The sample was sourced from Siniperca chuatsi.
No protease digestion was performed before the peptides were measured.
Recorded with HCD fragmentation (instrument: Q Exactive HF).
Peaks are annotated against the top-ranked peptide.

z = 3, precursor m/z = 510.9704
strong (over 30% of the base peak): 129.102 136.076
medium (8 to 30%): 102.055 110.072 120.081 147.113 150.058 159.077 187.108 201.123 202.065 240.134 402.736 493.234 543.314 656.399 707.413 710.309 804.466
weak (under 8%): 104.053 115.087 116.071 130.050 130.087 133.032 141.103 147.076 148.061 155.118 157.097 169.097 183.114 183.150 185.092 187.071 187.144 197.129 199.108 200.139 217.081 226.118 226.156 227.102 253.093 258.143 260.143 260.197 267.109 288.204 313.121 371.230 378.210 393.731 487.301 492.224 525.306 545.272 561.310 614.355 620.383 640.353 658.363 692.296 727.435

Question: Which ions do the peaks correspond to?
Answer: y1 = 147.113 | y2 = 260.197 | y5 = 620.383 | y6 = 707.413 | y7 = 804.466 | y7 2+ = 402.736 | b2 = 258.143 | b3 = 371.230 | b5 = 543.314 | b6 = 656.399 | b7 = 727.435 | y1-H2O = 129.102 | y1-NH3 = 130.087 | y7-H2O 2+ = 393.731 | b2-H2O = 240.134 | b5-H2O = 525.306 | int PSTMK = 545.272 | int PSTMKI = 658.363 | Imm-E = 102.055 | Imm-M = 104.053

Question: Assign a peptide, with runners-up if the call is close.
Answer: KEITALAPSTMKIK
How sure: 99%

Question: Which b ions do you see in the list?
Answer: b2, b3, b5, b6 and b7.